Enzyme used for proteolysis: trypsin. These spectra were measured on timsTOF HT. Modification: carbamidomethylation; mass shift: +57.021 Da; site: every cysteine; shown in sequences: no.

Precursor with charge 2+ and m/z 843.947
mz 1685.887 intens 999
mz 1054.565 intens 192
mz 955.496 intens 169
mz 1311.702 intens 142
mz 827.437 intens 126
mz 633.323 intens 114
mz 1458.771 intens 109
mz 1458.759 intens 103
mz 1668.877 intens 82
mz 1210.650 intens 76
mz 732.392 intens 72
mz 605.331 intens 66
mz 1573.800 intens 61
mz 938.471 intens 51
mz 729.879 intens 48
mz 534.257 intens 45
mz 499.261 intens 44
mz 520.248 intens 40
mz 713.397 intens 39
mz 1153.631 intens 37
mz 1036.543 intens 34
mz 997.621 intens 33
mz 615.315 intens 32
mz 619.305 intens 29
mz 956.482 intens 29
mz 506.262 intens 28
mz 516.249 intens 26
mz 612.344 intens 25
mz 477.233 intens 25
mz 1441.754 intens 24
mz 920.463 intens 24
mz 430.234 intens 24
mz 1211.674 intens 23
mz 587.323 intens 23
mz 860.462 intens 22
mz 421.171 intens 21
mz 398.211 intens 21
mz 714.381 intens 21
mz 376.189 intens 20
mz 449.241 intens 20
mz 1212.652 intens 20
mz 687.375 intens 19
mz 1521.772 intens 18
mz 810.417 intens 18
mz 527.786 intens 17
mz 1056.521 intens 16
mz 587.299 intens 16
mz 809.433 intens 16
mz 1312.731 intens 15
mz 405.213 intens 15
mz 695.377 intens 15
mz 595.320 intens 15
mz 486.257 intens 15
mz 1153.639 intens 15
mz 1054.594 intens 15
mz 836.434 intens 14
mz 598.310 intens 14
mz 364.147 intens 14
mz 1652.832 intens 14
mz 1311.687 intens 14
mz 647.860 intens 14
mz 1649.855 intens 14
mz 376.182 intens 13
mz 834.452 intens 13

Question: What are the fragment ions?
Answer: 376.19 (b3+) | 398.21 (y3+) | 405.21 (y7-H2O++) | 421.17 (DFTG internal) | 449.24 (a4+) | 477.23 (b4+) | 499.26 (y4+) | 506.26 (a5+) | 516.25 (b5-H2O+) | 527.79 (y9++) | 534.26 (b5+) | 595.32 (y5-NH3+) | 605.33 (a6+) | 612.34 (y5+) | 615.32 (b6-H2O+) | 633.32 (b6+) | 695.38 (y6-H2O+) | 713.40 (y6+) | 714.38 (b7-H2O+) | 732.39 (b7+) | 809.43 (y7-H2O+) | 810.42 (y7-NH3+) | 827.44 (y7+) | 938.47 (y8-NH3+) | 955.50 (y8+) | 956.48 (b9-H2O+) | 1036.54 (y9-H2O+) | 1054.57 (y9+) | 1153.63 (y10+) | 1210.65 (y11+) | 1311.70 (y12+) | 1441.75 (y13-NH3+) | 1458.77 (y13+) | 1573.80 (y14+)

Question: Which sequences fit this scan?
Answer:
- LDFTGVVQNTITNHK, probability 99%

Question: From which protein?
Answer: RHS repeat-associated core domain-containing protein (D1632_15395, A0A3M7L9P9), residues 460 to 474.